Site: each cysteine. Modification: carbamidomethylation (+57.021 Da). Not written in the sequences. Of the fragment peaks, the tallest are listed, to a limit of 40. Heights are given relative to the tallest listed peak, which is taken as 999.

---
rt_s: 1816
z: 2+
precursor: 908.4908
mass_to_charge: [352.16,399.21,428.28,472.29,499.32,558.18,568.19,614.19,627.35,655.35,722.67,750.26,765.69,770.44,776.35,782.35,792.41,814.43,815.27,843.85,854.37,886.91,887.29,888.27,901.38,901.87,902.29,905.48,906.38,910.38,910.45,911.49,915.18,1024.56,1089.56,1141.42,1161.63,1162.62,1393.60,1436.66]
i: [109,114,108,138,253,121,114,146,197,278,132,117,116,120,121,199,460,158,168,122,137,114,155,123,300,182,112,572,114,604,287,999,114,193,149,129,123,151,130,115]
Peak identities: y7+ 814.43, y8+ 911.49, y9+ 1024.56, y10+ 1161.63, b5+ 655.35, b6+ 792.41, b7+ 905.48, y7-NH3++ 399.21, a5+ 627.35
Putative peptide: YLQLHHLPPEQLATR (high, 85%)
Mods: none
Formula: C83H130N24O22
Precursor mass error: -6.7 ppm
Explained intensity: 38%
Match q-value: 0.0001
Precursor neutral mass: 1814.967 Da
Stretches of unproven order: Y1-H5, P9-R15

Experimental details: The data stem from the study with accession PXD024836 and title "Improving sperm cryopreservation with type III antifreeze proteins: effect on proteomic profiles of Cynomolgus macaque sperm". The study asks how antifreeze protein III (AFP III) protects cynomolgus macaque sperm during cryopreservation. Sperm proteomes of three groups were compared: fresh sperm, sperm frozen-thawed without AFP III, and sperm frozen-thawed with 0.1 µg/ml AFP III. Conditions of this sample: organism: Macaca fascicularis; material: sperm. Digestion of the proteins employed trypsin. Data were collected on timsTOF Pro.